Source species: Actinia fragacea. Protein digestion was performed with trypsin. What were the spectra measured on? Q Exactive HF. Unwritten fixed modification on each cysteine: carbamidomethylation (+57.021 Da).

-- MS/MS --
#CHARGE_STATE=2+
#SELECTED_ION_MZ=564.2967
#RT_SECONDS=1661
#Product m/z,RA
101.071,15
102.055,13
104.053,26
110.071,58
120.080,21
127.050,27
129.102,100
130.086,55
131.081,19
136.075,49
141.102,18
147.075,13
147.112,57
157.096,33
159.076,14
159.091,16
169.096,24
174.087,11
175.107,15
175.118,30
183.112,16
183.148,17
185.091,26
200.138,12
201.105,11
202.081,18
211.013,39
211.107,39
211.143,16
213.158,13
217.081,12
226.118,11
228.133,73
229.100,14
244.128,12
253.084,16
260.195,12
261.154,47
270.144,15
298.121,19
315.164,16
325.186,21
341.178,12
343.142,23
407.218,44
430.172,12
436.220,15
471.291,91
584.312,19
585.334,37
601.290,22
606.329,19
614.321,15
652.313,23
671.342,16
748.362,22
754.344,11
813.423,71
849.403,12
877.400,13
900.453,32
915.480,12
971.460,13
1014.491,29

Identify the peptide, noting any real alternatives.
{"INSPMNPINK": 0.99}

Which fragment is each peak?
147.112 y1 | 261.154 y2 | 471.291 y4 | 585.334 y5 | 813.423 y7 | 407.218 y7^2 | 900.453 y8 | 1014.491 y9 | 228.133 b2 | 315.164 b3 | 754.344 b7 | 129.102 y1-H2O | 130.086 y1-NH3 | 244.128 y2-NH3 | 211.107 b2-NH3 | 200.138 a2 | 325.186 int(NPI) | 343.142 int(PMN) | 430.172 int(NSPM) | 104.053 Imm-M

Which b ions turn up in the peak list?
b2, b3 and b7.

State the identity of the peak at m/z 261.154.
The annotation at m/z 261.154 is y2, which stands for the last 2 residues (NK), charge 1+.